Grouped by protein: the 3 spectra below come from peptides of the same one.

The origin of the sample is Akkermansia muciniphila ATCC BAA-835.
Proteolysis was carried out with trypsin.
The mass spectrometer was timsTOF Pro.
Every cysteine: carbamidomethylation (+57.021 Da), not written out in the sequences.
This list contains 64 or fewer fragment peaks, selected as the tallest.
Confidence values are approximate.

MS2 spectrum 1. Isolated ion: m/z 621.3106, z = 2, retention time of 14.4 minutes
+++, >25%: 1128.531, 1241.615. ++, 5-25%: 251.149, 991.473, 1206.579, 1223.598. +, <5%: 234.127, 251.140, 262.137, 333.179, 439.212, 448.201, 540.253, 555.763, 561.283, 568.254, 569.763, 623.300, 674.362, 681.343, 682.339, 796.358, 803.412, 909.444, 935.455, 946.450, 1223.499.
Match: LHGMELIDADK (confidence 99%)
Ion assignments: precursor = 1241.62; y10 = 1128.53; y9 = 991.47; b2 = 251.15; y4 = 448.20; b5 = 568.25; y7 = 803.41; y5 = 561.28; y6 = 674.36; b8 = 909.44; y2 = 262.14; y10-H2O 2+ = 555.76; y3 = 333.18; b6 = 681.34; b4 = 439.21

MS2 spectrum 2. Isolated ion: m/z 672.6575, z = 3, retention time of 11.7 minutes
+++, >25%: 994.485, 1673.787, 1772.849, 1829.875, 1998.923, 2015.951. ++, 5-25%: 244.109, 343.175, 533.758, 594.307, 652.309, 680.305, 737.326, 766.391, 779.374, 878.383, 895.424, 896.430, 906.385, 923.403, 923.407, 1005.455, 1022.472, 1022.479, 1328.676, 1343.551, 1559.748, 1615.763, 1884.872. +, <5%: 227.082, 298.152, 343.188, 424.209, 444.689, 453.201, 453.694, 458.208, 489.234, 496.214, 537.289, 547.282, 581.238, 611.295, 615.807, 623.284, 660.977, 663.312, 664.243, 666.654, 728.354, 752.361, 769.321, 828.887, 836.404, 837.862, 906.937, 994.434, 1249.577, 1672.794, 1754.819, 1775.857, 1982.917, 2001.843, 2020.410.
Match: WGVGGGGQSHVPMTAGPHQR (confidence 99%)
Ion assignments: precursor = 2015.95; y17 = 1673.79; y9 = 994.49; y19 = 1829.88; y18 = 1772.85; b11-NH3 = 1005.46; y7 = 766.39; b10 = 923.41; y15 = 1559.75; b2 = 244.11; b3 = 343.18; y5 = 594.31; b11 = 1022.48; b10-NH3 = 906.39; b10-NH3 2+ = 453.69; precursor-H2O 3+ = 666.65; b10-H2O 2+ = 453.20; y4 = 537.29; int(PMTAG) = 458.21; b9-NH3 = 769.32; y17-NH3 2+ = 828.89; y11 2+ = 615.81; y10 2+ = 547.28; y9-NH3 2+ = 489.23; y19-NH3 2+ = 906.94

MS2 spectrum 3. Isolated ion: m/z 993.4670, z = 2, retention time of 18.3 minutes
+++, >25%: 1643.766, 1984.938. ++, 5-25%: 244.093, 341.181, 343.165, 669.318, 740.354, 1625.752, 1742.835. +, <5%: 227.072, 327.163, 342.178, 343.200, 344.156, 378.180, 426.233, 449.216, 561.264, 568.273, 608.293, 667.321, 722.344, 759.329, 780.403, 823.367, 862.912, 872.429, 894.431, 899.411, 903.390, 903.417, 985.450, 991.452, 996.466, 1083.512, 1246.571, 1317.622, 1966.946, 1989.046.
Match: DQVPQTAYSTDLFAACAK (confidence 99%)
Ion assignments: y15 = 1643.77; y16 = 1742.84; b3 = 343.17; b6 = 669.32; b2 = 244.09; y15-H2O = 1625.75; b7 = 740.35; y4 = 449.22; int(PQT) = 327.16; int(PQTAY) = 561.26; y10 = 1083.51; y7 = 780.40; b7-H2O = 722.34; y3 = 378.18; y11 = 1246.57; b5 = 568.27; y6 = 667.32; b8 = 903.42; int(VPQT) = 426.23; y12 = 1317.62; y16-H2O 2+ = 862.91

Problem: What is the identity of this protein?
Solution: Sulfatase (Amuc_0451, B2UNH7).

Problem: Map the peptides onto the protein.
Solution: WGVGGGGQSHVPMTAGPHQR (148-167), DQVPQTAYSTDLFAACAK (209-226), LHGMELIDADK (641-651).

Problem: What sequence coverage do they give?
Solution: Out of 719 residues, 49; that is 7%.